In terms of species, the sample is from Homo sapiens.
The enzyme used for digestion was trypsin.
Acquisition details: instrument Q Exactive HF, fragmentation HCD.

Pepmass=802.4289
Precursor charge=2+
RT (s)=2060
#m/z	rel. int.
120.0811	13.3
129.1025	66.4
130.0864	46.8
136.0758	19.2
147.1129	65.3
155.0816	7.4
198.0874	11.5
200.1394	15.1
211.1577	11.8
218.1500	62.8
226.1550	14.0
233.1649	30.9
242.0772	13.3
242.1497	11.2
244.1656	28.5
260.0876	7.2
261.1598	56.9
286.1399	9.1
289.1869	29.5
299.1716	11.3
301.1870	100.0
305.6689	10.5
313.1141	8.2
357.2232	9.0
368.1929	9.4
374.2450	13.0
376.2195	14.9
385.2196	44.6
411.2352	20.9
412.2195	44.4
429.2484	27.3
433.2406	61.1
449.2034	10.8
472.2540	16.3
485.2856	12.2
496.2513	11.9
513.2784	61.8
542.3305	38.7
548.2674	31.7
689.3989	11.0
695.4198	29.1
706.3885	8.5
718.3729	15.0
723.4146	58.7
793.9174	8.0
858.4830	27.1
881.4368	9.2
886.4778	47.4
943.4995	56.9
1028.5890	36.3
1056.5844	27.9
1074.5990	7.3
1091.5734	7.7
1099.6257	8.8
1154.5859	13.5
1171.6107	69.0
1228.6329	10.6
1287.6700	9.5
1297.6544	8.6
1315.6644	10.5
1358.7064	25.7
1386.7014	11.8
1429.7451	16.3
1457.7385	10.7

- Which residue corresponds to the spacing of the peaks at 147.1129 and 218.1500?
  The gap is 71.0371, which matches alanine (A), residue mass 71.0371.

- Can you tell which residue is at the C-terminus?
  It is lysine (K).

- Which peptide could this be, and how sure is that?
  RVEQPLYGLDGSAAK (secure)

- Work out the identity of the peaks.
  - 147.1129: y1
- 218.1500: y2
- 289.1869: y3
- 376.2195: y4
- 433.2406: y5
- 548.2674: y6
- 718.3729: y8
- 881.4368: y9
- 1091.5734: y11
- 385.2196: b3
- 513.2784: b4
- 723.4146: b6
- 886.4778: b7
- 943.4995: b8
- 472.2540: b8^2
- 1056.5844: b9
- 1171.6107: b10
- 1228.6329: b11
- 1315.6644: b12
- 1386.7014: b13
- 1457.7385: b14
- 129.1025: y1-H2O
- 130.0864: y1-NH3
- 200.1394: y2-H2O
- 1429.7451: y14-H2O
- 368.1929: b3-NH3
- 496.2513: b4-NH3
- 706.3885: b6-NH3
- 1154.5859: b10-NH3
- 1297.6544: b12-H2O
- 357.2232: a3
- 485.2856: a4
- 695.4198: a6
- 858.4830: a7
- 1028.5890: a9
- 1287.6700: a12
- 1358.7064: a13
- 793.9174: p-NH3^2
- 242.0772: internal DGS-H2O
- 260.0876: internal DGS
- 286.1399: internal GLD
- 449.2034: internal YGLD
- 136.0758: immonium Y

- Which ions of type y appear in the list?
  y1, y2, y3, y4, y5, y6, y8, y9 and y11.

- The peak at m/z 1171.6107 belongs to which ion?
  That peak, m/z 1171.6107, is b10: the first 10 residues (RVEQPLYGLD), charge 1+.